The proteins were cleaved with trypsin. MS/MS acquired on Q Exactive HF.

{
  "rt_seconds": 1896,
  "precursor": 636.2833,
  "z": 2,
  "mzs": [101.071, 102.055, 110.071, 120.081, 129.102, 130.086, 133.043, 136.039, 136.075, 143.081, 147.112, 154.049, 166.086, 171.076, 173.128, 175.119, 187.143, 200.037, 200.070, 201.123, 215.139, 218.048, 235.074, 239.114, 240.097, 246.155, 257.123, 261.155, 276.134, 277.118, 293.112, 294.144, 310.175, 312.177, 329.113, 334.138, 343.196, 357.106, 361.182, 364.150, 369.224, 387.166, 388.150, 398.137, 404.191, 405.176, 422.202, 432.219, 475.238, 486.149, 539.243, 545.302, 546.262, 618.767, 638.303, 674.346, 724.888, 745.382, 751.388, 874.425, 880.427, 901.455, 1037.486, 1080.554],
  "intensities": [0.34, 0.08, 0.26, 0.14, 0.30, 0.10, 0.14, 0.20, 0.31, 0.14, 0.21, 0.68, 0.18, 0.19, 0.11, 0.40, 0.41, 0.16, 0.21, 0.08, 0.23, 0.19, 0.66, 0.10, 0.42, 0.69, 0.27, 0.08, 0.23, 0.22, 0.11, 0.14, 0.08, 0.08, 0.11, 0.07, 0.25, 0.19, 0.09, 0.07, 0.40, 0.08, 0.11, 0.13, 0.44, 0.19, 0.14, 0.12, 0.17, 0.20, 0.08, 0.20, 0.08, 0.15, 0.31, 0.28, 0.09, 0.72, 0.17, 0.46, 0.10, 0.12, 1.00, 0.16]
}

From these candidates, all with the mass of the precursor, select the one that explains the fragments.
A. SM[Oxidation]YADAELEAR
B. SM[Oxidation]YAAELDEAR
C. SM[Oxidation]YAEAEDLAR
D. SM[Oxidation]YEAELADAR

D
Ion matches (b and y): 6 for A, 6 for B, 7 for C and 11 for D.

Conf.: 0.99
Matched peaks: {"102.055": "Imm-E", "136.075": "Imm-Y", "171.076": "b2-64", "175.119": "y1", "235.074": "b2", "246.155": "y2", "334.138": "b3-64", "361.182": "y3", "364.150": "internal YEA", "398.137": "b3", "432.219": "y4", "545.302": "y5", "674.346": "y6", "745.382": "y7", "874.425": "y8", "1037.486": "y9"}